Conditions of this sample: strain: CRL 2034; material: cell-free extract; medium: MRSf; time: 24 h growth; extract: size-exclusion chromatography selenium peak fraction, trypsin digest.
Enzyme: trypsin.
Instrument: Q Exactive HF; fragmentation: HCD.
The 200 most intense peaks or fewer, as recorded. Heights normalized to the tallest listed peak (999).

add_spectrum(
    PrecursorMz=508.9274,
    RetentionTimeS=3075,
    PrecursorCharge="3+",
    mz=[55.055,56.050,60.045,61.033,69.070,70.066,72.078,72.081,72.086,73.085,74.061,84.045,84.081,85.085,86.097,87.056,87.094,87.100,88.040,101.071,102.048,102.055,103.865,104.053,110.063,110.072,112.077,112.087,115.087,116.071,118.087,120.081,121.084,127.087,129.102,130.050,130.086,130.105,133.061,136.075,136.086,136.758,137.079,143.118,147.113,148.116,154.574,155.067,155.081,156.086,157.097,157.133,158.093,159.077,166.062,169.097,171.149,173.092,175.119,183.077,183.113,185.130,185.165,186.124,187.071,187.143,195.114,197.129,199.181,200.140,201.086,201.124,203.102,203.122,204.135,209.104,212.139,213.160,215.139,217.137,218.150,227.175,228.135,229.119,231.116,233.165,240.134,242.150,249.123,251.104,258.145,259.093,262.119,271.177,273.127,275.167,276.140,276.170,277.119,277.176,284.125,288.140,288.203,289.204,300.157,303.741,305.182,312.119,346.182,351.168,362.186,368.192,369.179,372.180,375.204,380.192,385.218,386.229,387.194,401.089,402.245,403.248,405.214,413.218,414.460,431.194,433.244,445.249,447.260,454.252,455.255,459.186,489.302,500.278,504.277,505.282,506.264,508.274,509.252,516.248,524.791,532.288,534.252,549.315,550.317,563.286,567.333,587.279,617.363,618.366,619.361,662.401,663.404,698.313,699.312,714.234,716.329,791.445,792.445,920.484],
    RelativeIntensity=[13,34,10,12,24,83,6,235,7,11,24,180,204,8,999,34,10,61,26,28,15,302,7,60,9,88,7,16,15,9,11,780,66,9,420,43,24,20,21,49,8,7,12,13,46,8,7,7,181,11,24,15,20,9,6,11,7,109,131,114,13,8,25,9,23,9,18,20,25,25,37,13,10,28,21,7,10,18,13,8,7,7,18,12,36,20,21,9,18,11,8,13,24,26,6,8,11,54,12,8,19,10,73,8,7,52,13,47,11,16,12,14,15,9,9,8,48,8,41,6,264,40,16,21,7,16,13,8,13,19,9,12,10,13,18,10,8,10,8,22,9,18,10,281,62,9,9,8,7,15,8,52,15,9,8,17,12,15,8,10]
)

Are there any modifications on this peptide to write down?
No modification to report.

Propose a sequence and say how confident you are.
#1 EAEFKEELFNLR - 0.99

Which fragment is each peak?
84.045: immonium E-H2O
84.081: immonium K-NH3
85.085: immonium K-NH3 iso1
86.097: immonium L/I
87.056: immonium N
87.100: immonium L/I iso1
102.055: a_1
112.087: immonium R-NH3
120.081: immonium F
121.084: immonium F iso1
158.093: y_1-NH3
173.092: a_2
175.119: y_1
183.077: b_2-H2O
200.140: int(NL-CO)
201.086: b_2
228.135: int(NL)
240.134: int(KE-H2O)
249.123: int(EF-CO)
258.145: int(KE)
259.093: int(EE)
262.119: int(FN)
271.177: y_2-NH3
276.170: int(FK)
277.119: int(EF)
277.176: int(FK) iso1
288.203: y_2
289.204: y_2 iso1
312.119: b_3-H2O
375.204: int(LFN)
385.218: y_3-NH3
402.245: y_3
403.248: y_3 iso1
405.214: int(EFK)
459.186: b_4-H2O
524.791: y_8++
532.288: y_4-NH3
534.252: int(EFKE)
549.315: y_4
550.317: y_4 iso1
587.279: b_5-H2O
662.401: y_5
663.404: y_5 iso1
716.329: b_6-H2O
791.445: y_6
792.445: y_6 iso1
920.484: y_7

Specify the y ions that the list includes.
y1, y2, y3, y4, y5, y6, y7 and y8.